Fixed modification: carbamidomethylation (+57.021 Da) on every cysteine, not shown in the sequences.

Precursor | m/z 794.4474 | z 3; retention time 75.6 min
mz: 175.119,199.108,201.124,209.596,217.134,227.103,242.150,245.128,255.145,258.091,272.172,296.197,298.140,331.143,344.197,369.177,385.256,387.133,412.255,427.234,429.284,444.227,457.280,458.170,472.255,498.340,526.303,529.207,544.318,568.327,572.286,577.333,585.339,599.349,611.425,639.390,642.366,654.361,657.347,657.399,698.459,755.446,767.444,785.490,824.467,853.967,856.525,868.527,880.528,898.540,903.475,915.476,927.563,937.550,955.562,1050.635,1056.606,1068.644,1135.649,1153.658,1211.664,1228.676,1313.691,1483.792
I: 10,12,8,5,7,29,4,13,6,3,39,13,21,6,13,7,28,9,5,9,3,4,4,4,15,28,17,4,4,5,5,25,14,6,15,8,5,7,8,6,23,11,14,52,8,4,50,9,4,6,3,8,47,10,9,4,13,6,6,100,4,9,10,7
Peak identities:
175.119 → y1
199.108 → PE-28 internal
201.124 → b2
217.134 → PF-28 internal
227.103 → PE internal
242.150 → QL internal
245.128 → PF internal
255.145 → y2-17
258.091 → CP internal
272.172 → y2
296.197 → b3-18
298.140 → PEA internal
331.143 → GLC internal
344.197 → PFV internal
369.177 → PEAA internal
385.256 → y3
387.133 → CPE internal
412.255 → QLGL internal
444.227 → LGLC internal
457.280 → LPFV internal
458.170 → CPEA internal
472.255 → PFVQ internal
498.340 → y4
568.327 → y11-18^2
577.333 → y11^2
585.339 → PFVQL internal
611.425 → y5
639.390 → b6-18
642.366 → PFVQLG internal
657.347 → y12^2
657.399 → b6
698.459 → y6
767.444 → b7-18
785.490 → y7
853.967 → y16-18^2
856.525 → y8
880.528 → b8-18
898.540 → b8
927.563 → y9
937.550 → b9-18
955.562 → b9
1050.635 → b10-18
1056.606 → y10
1068.644 → b10
1135.649 → y11-18
1153.658 → y11
1228.676 → b11
1313.691 → y12
1483.792 → y14
Interpretation: LSLPFVQLGLCPEAASSLLLPR
Confidence: 0.99
Close rivals: none found
Modifications: only the fixed ones
Share of listed intensity explained: 88%
Species: Cupriavidus necator
Neutral mass: 2380.320 Da
Residues whose order the peaks leave open: L1-S2, L3-V6, Q7-L8

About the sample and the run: Species sampled: Cupriavidus necator H16. Cleaved with trypsin. Which instrument and fragmentation? Q Exactive HF and HCD.